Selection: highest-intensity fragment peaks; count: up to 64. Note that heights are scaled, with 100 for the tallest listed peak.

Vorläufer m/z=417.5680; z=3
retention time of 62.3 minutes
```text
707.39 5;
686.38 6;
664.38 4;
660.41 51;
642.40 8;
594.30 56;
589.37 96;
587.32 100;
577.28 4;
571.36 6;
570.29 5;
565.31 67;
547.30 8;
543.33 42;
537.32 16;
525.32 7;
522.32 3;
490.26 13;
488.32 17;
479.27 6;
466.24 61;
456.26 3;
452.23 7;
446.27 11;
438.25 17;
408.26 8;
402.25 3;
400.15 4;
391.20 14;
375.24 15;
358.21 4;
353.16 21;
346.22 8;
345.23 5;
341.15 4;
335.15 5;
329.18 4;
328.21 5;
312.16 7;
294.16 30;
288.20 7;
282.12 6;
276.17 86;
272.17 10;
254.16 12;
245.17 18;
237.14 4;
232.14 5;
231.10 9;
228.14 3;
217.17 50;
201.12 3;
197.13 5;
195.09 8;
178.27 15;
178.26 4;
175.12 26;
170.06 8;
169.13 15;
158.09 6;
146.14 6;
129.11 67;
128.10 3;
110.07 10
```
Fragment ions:
mz,ion
175.12,y1
276.17,y2
391.20,y3
490.26,y4
587.32,y5
294.16,y5++
686.38,y6
195.09,b2
282.12,b3
353.16,b4
466.24,b5
565.31,b6
664.38,b7
158.09,y1-NH3
570.29,y5-NH3
335.15,b4-H2O
547.30,b6-H2O
438.25,a5
537.32,a6
169.13,int VP-CO
197.13,int VP
312.16,int PVD
329.18,int GSAI
110.07,immonium H
Top hit: HGSAIVVPVDTR (prob. 99%)
Chemical formula: C54H91N17O17 | Theoretical neutral mass: 1249.6779 Da | Matched intensity: 47% | Bond coverage: 10 of 11 | Source protein: Probable transcriptional regulator protein, AraC family (RHE_CH01433, Q2KAA0) | Observed mass: 1249.682 Da | Residues whose order the peaks leave open: H1-G2
Probably mixed in: RPPQDIPTIGR (3+), giving y2 232.14, b2 254.16, y3 345.23, y4 446.27, b4 479.27, y5 543.33, b5 594.30, b6 707.39

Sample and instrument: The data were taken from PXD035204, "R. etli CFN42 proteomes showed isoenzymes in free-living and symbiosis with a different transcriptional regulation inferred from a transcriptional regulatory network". Sample source (organism): Rhizobium etli CFN 42. Sample details: strain: CFN42; material: bacteroids from root nodules; setting: symbiosis with Phaseolus vulgaris; time: 18 days post-inoculation. Proteins were subjected to digestion with trypsin. Spectra were acquired by HCD fragmentation; the instrument was LTQ.